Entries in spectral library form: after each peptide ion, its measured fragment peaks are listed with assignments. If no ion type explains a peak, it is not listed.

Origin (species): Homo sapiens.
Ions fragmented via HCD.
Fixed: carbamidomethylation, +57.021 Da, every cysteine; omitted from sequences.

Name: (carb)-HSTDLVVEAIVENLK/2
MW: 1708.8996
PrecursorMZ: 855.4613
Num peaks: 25
110.071 100 imm(H)
129.102 24 y1-H2O+
147.113 31 y1+
153.077 57 a1+
181.072 64 b1+
229.118 21 internal DL
260.197 15 y2+
268.104 15 b2+
300.156 24 internal VEA
343.161 19 internal VEN
357.212 12 y3-NH3+
374.240 35 y3+
399.223 11 internal VVEA
413.240 22 internal VEAI
484.179 34 b4+
503.283 35 y4+
597.263 24 b5+
602.351 45 y5+
696.333 22 b6+
715.437 18 y6+
786.473 21 y7+
915.514 27 y8+
1014.584 49 y9+
1113.650 24 y10+
1529.852 11 y14+
Certainty: confident, 99%